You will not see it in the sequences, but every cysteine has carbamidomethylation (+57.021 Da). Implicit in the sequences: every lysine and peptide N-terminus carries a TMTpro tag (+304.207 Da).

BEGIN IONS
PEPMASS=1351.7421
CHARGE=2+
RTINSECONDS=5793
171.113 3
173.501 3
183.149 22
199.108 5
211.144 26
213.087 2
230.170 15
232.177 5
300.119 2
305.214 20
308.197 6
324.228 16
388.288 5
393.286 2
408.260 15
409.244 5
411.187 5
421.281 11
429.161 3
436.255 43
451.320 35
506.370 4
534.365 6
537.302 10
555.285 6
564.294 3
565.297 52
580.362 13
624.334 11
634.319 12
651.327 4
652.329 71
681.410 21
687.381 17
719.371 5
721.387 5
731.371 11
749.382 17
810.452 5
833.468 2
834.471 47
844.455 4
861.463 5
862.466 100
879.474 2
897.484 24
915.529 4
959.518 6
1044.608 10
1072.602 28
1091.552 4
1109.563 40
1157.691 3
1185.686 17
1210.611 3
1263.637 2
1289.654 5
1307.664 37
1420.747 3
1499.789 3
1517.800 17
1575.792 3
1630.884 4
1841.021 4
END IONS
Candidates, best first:
1. MESPIPILPLPTPDSETEK (99%)
Modifications: only the fixed ones
Molecular formula: C109[13C]14H202N22[15N]4O38S
Monoisotopic mass: 2701.4745 Da
Precursor mass error: -1.8 ppm
Residues whose order the peaks leave open: P13-D14
Annotated peaks: 171.113 is PT-CO internal, 183.149 is PI-CO internal, 199.108 is PT internal, 211.144 is PI internal, 213.087 is PD internal, 300.119 is PDS internal, 305.214 is whole tag, 308.197 is PIP internal, 324.228 is IPI internal, 408.260 is a1, 409.244 is PLPT internal, 411.187 is PTPD internal, 421.281 is PIPI internal, 429.161 is PDSE internal, 436.255 is b1, 451.320 is y1, 534.365 is PIPIL internal, 537.302 is a2, 565.297 is b2, 580.362 is y2, 624.334 is a3, 634.319 is b3-H2O, 652.329 is b3, 681.410 is y3, 721.387 is a4, 731.371 is b4-H2O, 749.382 is b4, 810.452 is y4, 834.471 is a5, 844.455 is b5-H2O, 862.466 is b5, 879.474 is y5-H2O, 897.484 is y5, 959.518 is b6, 1044.608 is a7, 1072.602 is b7, 1091.552 is y7-H2O, 1109.563 is y7, 1157.691 is a8, 1185.686 is b8, 1210.611 is y8, 1289.654 is y9-H2O, 1307.664 is y9, 1420.747 is y10, 1499.789 is y11-H2O, 1517.800 is y11, 1630.884 is y12, 1841.021 is y14

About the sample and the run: Sample source (organism): Rattus norvegicus. Experimental condition: material: whole brain. Digestion was done with trypsin. Fragmentation: HCD; instrument: Orbitrap Fusion.